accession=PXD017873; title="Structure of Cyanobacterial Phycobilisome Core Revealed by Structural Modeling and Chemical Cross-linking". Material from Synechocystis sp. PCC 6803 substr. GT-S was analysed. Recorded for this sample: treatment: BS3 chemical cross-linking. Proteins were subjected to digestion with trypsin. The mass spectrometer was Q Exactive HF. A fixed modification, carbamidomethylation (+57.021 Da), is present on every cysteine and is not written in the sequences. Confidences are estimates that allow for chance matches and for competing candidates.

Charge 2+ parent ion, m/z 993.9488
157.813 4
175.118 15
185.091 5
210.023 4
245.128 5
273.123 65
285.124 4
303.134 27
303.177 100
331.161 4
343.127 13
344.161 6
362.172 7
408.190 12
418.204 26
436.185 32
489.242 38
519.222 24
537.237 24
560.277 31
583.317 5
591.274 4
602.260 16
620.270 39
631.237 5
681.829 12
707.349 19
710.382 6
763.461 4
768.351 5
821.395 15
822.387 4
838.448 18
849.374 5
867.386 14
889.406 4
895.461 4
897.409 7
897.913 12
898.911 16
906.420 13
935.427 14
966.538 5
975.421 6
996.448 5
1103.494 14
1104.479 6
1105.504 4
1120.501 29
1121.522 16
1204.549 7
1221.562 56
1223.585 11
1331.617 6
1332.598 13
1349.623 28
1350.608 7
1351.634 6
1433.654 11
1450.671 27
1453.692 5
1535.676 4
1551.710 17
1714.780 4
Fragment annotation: y1 = 175.118, a2 = 245.128, b2 = 273.123, y2 = 303.177, internal-TTQ = 331.161, internal-PYT-H2O = 344.161, internal-PYT = 362.172, a3 = 408.190, y3 = 418.204, b3 = 436.185, y4 = 489.242, b4-H2O = 519.222, b4 = 537.237, y5 = 560.277, internal-PYTTQ = 591.274, b5-H2O = 620.270, y6 = 707.349, y7 = 821.395, b7-H2O = 849.374, b7 = 867.386, y16-H2O²⁺ = 897.409, y16-NH3²⁺ = 897.913, y16²⁺ = 906.420, y8 = 935.427, y9-NH3 = 975.421, y10-NH3 = 1103.494, y10 = 1120.501, y11-NH3 = 1204.549, y11 = 1221.562, y12-H2O = 1331.617, y12-NH3 = 1332.598, y12 = 1349.623, y13-NH3 = 1433.654, y13 = 1450.671, y14 = 1551.710, y15 = 1714.780
Possible peptides:
1. (fo)-FPYTTQTQGNNFAADQR 0.85
Mods: formylation on the N-terminus
Formula: C86H123N25O30
Calculated mass: 1985.8868 Da
Bonds covered: 15 of 16
From protein: C-phycocyanin alpha subunit (cpcA, Q54715)
Position in protein: 63-79